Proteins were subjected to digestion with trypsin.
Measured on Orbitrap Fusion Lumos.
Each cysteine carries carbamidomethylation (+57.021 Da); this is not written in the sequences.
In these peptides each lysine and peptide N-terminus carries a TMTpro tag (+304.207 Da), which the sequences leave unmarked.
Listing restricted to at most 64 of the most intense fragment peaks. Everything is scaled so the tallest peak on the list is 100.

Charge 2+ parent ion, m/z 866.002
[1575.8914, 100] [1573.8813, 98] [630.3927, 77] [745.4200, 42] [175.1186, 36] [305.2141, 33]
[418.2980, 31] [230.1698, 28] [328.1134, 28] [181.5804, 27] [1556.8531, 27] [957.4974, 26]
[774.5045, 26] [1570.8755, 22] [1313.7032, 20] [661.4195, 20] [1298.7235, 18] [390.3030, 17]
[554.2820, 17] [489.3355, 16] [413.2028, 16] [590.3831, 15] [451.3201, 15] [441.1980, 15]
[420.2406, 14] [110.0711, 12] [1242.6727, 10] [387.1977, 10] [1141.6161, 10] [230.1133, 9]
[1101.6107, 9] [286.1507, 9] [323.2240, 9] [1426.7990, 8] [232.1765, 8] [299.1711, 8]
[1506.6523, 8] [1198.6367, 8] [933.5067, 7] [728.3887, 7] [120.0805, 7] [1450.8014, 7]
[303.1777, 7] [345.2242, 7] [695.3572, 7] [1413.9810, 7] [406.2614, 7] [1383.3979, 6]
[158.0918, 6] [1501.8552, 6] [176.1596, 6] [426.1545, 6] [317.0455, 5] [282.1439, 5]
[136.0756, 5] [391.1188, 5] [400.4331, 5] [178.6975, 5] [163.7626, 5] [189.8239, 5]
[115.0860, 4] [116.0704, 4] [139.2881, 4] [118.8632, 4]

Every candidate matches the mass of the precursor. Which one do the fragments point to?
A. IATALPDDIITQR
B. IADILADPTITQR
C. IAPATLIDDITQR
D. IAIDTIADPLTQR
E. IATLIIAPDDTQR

Best fit: A
Compare the matched b and y ions: 14 for A, 6 for B, 6 for C, 6 for D and 8 for E.

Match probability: 99%
Fragment annotation: y1 +R = 175.1186; y2 +Q = 303.1777; y5 +IIT = 630.3927; y6 +D = 745.4200; y8 +PD = 957.4974; y10 +AL = 1141.6161; y11 +T = 1242.6727; y12 +A = 1313.7032; b1 +I = 418.2980; b2 +A = 489.3355; b3 +T = 590.3831; b4 +A = 661.4195; b5 +L = 774.5045; b8 +PDD = 1101.6107; y1-NH3 = 158.0918; y2-NH3 = 286.1507; y3-NH3 = 387.1977; y6-NH3 = 728.3887; a1 = 390.3030; PDD internal = 328.1134; LPDD internal = 441.1980; PDDII internal = 554.2820; tag ion = 305.2141